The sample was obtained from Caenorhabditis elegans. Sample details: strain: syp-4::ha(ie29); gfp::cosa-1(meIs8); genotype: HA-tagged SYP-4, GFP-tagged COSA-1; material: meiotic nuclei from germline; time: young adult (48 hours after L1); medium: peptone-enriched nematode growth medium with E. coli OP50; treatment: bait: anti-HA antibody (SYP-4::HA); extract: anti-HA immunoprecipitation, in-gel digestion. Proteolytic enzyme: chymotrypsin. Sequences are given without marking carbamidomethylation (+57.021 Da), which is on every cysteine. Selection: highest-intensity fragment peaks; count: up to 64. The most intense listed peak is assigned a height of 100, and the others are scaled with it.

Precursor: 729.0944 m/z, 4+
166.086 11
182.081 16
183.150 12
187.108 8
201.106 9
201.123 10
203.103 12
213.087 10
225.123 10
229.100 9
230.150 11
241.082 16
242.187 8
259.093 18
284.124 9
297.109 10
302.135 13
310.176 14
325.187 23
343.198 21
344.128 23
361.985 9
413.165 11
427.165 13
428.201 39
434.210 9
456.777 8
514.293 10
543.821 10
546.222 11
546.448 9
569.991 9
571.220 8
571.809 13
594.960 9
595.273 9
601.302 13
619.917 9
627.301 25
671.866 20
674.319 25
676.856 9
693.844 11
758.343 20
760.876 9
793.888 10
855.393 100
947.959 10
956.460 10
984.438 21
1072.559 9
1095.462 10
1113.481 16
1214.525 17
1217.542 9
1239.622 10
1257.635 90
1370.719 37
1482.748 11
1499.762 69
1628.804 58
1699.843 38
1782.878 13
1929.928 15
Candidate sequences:
1) KGVKKEELDDDIEEATEEPMDTTKY: 99%
Calculated mass: 2912.3485 Da; Intensity explained: 74%; Taxon: Caenorhabditis elegans; Precursor neutral mass: 2912.348 Da; Order taken from the database: K1-L8, D21-T23
Interpreted peaks:
ion	m/z
y7	855.393
b11	1257.635
b13	1499.762
b14	1628.804
y7^2+	428.201
b15	1699.843
b12	1370.719
internal PMDTTK	674.319
y5	627.301
internal PMD	344.128
y8	984.438
b9^3+	343.198
y6	758.343
internal EE	259.093
y10	1214.525
y9	1113.481
y1	182.081
internal EE-18	241.082
b17	1929.928
y2	310.176
internal EAT	302.135
b16-18	1782.878
b10^2+	571.809
internal TT	203.103
b13-17	1482.748
internal PMDTT	546.222
internal TK	230.150
b17-18^2+	956.460
b11-18	1239.622
b9^2+	514.293
y9-18	1095.462
b12-18^2+	676.856
internal EAT-18	284.124
internal PM-28	201.106
internal PM	229.100
b8^2+	456.777